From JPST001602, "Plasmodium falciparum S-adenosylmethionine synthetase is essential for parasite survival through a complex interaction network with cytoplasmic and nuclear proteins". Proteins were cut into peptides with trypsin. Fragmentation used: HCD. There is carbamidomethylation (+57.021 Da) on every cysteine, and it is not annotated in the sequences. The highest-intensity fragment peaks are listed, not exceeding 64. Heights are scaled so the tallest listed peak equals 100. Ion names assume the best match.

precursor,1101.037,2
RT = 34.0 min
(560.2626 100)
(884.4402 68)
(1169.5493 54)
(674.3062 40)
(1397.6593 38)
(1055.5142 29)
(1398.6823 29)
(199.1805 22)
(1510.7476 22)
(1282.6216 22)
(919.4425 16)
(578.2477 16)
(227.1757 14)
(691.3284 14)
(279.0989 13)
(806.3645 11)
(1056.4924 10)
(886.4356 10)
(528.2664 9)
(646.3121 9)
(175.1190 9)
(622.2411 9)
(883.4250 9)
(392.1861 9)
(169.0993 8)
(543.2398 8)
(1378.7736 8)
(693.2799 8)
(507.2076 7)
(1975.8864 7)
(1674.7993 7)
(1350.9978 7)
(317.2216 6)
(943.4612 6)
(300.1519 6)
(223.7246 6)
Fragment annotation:
* 175.1190 = y1
* 199.1805 = a2
* 227.1757 = b2
* 279.0989 = int. DY
* 507.2076 = int. DDYL
* 528.2664 = b5
* 543.2398 = y4-17
* 560.2626 = y4
* 674.3062 = y5
* 691.3284 = b6
* 884.4402 = y7
* 919.4425 = b8
* 1055.5142 = y9
* 1169.5493 = y10
* 1282.6216 = y11
* 1397.6593 = y12
* 1510.7476 = y13
Suggested sequence: ILADDYLDINGNPINPQCR
Probability: 99%
Modified residues: only the fixed ones
Formula: C94H149N27O32S
Theoretical neutral mass: 2200.0583 Da
Intensity explained: 73%
Backbone bonds with an ion: 11 of 18
Stretches of unproven order: A3-D5, G11-N12, P13-I14, P16-C18